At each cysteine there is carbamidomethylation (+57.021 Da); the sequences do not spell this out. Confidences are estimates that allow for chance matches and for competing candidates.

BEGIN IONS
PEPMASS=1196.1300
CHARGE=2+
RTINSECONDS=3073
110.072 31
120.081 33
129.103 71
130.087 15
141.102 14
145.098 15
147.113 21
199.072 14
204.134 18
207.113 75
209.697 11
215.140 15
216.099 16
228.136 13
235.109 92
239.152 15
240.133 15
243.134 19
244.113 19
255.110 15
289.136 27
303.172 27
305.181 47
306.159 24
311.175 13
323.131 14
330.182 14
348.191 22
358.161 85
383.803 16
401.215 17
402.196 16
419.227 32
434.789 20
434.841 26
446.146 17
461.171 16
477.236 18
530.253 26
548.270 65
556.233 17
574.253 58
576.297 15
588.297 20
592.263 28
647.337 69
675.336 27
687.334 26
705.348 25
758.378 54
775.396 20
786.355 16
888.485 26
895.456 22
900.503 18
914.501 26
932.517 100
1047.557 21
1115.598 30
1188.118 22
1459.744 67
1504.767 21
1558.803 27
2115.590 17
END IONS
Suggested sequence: SFLEN(+0.98)LKVNTENLLQVENTGK [confident, 99%]
Monoisotopic mass: 2390.2329 Da
Mass error: +5.2 ppm
Intensity explained: 70%
Backbone bonds with an ion: 16 of 20
Organism: Homo sapiens
Observed mass: 2390.245 Da
Residues the ladder does not order: S1-F2, N9-E11, N12-L13
Annotated peaks:
* 147.113 = y_1
* 204.134 = y_2
* 305.181 = y_3
* 419.227 = y_4
* 548.270 = y_5
* 647.337 = y_6
* 775.396 = y_7
* 888.485 = y_8
* 1115.598 = y_10
* 1459.744 = y_13
* 1558.803 = y_14
* 900.503 = y_16 2+
* 235.109 = b_2
* 348.191 = b_3
* 477.236 = b_4
* 592.263 = b_5
* 705.348 = b_6
* 932.517 = b_8
* 129.103 = y_1-H2O
* 130.087 = y_1-NH3
* 401.215 = y_4-H2O
* 402.196 = y_4-NH3
* 530.253 = y_5-H2O
* 758.378 = y_7-NH3
* 330.182 = b_3-H2O
* 574.253 = b_5-H2O
* 687.334 = b_6-H2O
* 914.501 = b_8-H2O
* 207.113 = a_2
* 215.140 = int(LE-CO)
* 216.099 = int(NT)
* 228.136 = int(NL)
* 243.134 = int(LE)
* 358.161 = int(LEN(+0.98))
* 120.081 = immonium F

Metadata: Species sampled: Homo sapiens. The digesting enzyme was trypsin. Fragmented using HCD.